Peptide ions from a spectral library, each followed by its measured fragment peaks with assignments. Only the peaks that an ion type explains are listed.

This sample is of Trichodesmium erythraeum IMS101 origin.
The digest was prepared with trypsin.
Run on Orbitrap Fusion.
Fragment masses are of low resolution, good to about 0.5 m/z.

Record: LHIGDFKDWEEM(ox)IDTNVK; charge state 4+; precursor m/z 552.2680
147.1 = 22% [y1] / 159.1 = 16% [Imm-W]
223.2 = 31% [a2] / 246.2 = 14% [y2]
251.1 = 98% [b2] / 345.2 = 15% [y6(2+)]
360.2 = 15% [y3] / 364.2 = 33% [b3]
365.2 = 10% [b3 13C] / 461.2 = 53% [y4]
462.2 = 17% [y4 13C] / 463.7 = 10% [b8(2+)]
536.2 = 42% [b5] / 537.3 = 17% [b5 13C]
556.7 = 13% [b9(2+)] / 558.2 = 15% [y5-H2O]
576.3 = 100% [y5] / 577.3 = 28% [y5 13C]
621.3 = 12% [b10(2+)] / 655.3 = 10% [a6]
683.3 = 14% [b6] / 686.3 = 15% [b11(2+)]
689.3 = 52% [y6] / 690.3 = 20% [y6 13C]
818.4 = 19% [y7-H2O] / 836.4 = 14% [y7]
ID confidence: secure

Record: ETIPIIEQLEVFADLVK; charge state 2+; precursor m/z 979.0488
147.1 = 25% [y1] / 203.1 = 29% [a2]
213.1 = 90% [b2-H2O] / 231.0 = 48% [b2]
246.1 = 19% [y2] / 326.2 = 48% [b3-H2O]
359.3 = 28% [y3] / 474.3 = 41% [y4]
536.3 = 29% [b5-H2O] / 545.3 = 45% [y5]
554.3 = 34% [b5] / 581.3 = 100% [y10(2+)]
675.3 = 41% [y6-NH3] / 692.4 = 73% [y6]
693.4 = 39% [y6 13C] / 791.4 = 66% [y7]
792.4 = 31% [y7 13C] / 920.5 = 81% [y8]
921.5 = 39% [y8 13C] / 1033.5 = 61% [y9]
1034.5 = 49% [y9 13C] / 1161.6 = 46% [y10]
1273.6 = 20% [y11-NH3] / 1290.6 = 73% [y11]
1403.7 = 53% [y12] / 1613.8 = 54% [y14]
1614.8 = 43% [y14 13C]
ID confidence: secure

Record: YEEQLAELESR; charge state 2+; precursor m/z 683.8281
175.1 = 20% [y1] / 262.2 = 37% [y2]
265.1 = 52% [a2] / 293.2 = 54% [b2]
391.1 = 25% [y3] / 422.1 = 13% [b3]
504.2 = 30% [y4] / 532.1 = 18% [b4-H2O]
615.3 = 13% [y5-H2O] / 633.3 = 19% [y5]
704.3 = 100% [y6] / 705.3 = 22% [y6 13C]
817.4 = 64% [y7] / 818.4 = 36% [y7 13C]
928.4 = 18% [y8-NH3] / 945.4 = 35% [y8]
946.5 = 12% [y8 13C] / 1074.4 = 63% [y9]
1075.5 = 31% [y9 13C]
ID confidence: secure